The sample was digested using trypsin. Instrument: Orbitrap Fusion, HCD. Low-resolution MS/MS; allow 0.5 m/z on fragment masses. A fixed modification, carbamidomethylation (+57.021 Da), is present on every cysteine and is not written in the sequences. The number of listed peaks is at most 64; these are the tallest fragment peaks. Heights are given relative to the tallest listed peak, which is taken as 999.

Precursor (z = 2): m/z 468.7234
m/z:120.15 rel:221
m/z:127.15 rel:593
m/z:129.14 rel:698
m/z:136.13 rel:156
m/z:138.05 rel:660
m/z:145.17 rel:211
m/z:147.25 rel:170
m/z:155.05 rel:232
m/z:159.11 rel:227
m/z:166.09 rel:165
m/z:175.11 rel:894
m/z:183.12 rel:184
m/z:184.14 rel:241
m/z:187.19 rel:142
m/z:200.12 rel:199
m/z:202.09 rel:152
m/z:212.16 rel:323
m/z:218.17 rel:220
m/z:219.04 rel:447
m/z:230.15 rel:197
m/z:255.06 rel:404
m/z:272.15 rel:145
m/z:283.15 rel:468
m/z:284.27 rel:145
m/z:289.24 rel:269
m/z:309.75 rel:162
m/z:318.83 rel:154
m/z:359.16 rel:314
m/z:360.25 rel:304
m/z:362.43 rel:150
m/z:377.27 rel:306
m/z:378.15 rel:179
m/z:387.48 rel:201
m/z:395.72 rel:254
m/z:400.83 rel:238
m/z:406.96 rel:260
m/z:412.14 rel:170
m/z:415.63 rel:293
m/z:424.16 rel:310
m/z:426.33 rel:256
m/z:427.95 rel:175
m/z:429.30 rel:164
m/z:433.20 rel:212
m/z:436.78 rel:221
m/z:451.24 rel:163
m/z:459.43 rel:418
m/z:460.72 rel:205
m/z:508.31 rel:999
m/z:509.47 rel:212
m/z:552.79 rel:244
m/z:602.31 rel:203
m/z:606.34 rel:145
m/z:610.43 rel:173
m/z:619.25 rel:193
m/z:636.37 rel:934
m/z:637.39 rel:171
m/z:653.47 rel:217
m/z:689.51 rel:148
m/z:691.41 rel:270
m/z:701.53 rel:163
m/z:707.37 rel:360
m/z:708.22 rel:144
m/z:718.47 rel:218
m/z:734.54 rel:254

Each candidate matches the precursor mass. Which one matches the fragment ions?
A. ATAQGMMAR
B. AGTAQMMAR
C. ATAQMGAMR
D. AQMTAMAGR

The peptide is AGTAQMMAR (B).

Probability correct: 0.99
Peaks accounted for: y4+ at 508.31, y5+ at 636.37, y1+ at 175.11, b2+ at 129.14, prec-H2O++ at 459.43, y6+ at 707.37, b3-H2O+ at 212.16, y3-H2O+ at 359.16, y3+ at 377.27, b7+ at 691.41, y4+ iso1 at 509.47, b3+ at 230.15, y5+ iso1 at 637.39, b5+ at 429.30, y5++ at 318.83, a3+ at 202.09, y6+ iso1 at 708.22